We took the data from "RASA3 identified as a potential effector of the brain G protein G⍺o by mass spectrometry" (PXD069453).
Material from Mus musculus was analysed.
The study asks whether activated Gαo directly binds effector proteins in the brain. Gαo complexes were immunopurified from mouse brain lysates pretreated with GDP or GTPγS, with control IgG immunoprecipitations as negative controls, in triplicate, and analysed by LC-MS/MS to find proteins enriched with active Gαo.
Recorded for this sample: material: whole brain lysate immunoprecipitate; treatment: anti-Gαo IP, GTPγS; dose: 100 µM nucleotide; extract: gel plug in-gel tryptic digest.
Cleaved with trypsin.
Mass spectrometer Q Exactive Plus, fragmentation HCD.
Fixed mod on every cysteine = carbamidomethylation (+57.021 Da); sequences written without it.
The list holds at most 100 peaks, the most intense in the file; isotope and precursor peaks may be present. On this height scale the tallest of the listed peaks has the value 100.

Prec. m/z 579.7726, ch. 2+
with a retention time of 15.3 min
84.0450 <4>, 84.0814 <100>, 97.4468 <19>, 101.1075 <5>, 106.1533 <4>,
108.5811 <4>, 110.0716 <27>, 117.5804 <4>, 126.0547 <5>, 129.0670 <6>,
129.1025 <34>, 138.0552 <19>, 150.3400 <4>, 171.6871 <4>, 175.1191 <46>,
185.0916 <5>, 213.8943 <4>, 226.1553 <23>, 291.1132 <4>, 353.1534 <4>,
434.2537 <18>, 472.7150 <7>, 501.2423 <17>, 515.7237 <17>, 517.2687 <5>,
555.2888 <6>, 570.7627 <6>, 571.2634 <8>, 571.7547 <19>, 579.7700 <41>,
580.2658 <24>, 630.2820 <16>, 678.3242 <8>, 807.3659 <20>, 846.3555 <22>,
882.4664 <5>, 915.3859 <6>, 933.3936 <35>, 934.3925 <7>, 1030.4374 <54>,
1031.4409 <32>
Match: KPSSEEGGPDR, probability 0.99
Modified residues: none | Explained intensity: 63% | Residues whose order the peaks leave open: S4-E5, G7-D10
Matched peaks: 84.0814 imm. K-NH3, 1030.4374 y10, 175.1191 y1, 579.7700 precursor^2, 933.3936 y9, 1031.4409 y10+i, 226.1553 b2, 846.3555 y8, 501.2423 y5, 515.7237 y10^2, 630.2820 y6, 571.2634 precursor-NH3^2, 934.3925 y9+i, 570.7627 precursor-H2O^2, 915.3859 y9-H2O, 101.1075 a1, 185.0916 int PS, 84.0450 imm. E-H2O